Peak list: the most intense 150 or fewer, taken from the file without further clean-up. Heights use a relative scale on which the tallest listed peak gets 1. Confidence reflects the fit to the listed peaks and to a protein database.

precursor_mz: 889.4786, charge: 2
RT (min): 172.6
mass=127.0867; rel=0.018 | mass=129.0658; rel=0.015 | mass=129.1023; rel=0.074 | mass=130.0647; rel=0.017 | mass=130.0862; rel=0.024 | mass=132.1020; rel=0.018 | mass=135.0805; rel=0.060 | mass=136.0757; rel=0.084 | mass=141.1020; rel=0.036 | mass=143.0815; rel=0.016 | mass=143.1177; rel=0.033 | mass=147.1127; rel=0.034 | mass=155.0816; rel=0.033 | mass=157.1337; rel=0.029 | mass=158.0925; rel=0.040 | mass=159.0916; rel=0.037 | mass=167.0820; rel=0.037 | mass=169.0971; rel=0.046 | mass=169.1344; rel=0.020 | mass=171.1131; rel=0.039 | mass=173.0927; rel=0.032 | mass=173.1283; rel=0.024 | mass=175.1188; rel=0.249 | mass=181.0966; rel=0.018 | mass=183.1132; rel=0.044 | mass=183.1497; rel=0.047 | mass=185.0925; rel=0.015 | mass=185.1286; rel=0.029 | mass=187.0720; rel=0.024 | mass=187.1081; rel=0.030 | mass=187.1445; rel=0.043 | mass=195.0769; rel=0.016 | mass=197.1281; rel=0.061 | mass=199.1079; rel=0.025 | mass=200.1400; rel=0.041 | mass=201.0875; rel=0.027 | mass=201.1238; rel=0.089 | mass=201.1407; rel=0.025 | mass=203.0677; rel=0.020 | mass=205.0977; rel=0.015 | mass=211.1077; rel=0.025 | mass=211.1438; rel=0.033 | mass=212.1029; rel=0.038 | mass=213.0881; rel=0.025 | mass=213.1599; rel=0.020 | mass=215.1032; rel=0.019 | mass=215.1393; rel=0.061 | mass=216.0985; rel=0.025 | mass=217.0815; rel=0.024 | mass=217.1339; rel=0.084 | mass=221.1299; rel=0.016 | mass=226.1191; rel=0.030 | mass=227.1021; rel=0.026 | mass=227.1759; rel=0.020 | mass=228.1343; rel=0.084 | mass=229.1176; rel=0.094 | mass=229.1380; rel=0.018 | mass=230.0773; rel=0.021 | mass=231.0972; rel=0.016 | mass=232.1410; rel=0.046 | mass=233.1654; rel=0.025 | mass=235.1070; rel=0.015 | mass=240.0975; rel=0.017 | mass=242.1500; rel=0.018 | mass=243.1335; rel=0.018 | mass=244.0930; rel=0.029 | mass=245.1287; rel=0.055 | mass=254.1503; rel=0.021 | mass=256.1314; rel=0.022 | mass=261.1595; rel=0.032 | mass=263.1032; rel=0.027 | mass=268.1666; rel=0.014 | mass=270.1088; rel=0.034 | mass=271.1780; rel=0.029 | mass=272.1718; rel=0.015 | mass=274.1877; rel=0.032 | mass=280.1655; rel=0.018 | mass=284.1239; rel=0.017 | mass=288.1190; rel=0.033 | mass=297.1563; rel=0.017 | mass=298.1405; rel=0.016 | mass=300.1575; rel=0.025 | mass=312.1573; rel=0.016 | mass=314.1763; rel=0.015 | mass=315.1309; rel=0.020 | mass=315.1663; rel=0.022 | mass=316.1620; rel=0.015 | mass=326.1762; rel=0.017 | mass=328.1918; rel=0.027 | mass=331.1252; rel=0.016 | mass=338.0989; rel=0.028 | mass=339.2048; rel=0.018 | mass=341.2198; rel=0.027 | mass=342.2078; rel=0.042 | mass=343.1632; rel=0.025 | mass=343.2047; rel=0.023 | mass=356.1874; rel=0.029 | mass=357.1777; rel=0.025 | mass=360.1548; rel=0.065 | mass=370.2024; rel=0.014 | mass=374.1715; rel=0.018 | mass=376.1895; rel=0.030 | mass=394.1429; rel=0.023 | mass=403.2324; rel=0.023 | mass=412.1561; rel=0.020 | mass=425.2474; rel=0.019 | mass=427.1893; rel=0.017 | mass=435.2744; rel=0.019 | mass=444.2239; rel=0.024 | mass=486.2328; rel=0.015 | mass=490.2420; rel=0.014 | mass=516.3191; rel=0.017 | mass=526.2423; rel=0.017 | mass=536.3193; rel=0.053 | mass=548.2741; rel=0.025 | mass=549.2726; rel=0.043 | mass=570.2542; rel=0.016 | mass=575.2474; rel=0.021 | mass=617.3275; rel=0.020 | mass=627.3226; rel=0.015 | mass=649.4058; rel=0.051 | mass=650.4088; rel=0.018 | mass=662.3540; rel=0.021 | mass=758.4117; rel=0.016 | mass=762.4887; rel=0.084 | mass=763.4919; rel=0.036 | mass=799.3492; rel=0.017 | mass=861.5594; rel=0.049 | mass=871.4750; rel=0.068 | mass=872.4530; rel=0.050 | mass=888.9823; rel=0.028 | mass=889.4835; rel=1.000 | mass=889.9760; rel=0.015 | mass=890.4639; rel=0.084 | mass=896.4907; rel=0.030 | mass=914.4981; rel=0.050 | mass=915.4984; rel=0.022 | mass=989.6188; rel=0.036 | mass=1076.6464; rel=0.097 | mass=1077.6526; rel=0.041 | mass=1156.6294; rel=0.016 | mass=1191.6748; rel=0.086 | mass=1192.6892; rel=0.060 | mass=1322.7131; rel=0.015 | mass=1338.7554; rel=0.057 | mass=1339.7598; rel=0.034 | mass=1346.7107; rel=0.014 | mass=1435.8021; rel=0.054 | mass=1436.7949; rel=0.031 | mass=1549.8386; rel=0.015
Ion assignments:
175.1188,y1 +R
435.2744,y3 +FL
536.3193,y4 +T
649.4058,y5 +L
762.4887,y6 +L
861.5594,y7 +V
989.6188,y8 +Q
1076.6464,y9 +S
1191.6748,y10 +D
1338.7554,y11 +F
1435.8021,y12 +P
1549.8386,y13 +N
229.1176,b2 +LD
343.1632,b3 +N
158.0925,y1-NH3
271.1780,y2-NH3
211.1077,b2-H2O
570.2542,b5-NH3
201.1238,a2
315.1663,a3
889.4835,parent^2
331.1252,internal DSQ
341.2198,internal QVL
360.1548,internal PFD
575.2474,internal PFDSQ
650.4088,y5 13C
763.4919,y6 13C
1077.6526,y9 13C
1339.7598,y11 13C
1436.7949,y12 13C
Best candidate: LDNPFDSQVLLTFLR
Chance of being right: 0.99
Other contenders: nothing close
PTMs: none
Elemental formula: C82H128N20O24
Share of listed intensity explained: 42%
Neutral mass: 1776.943 Da

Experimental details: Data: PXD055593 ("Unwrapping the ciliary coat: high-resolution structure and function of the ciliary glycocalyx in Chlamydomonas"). Organism(s): Chlamydomonas reinhardtii. Conditions of this sample: strain: M32; genotype: wild type; material: isolated cilia. Proteolytic enzyme: trypsin. Acquired on Q Exactive HF with HCD.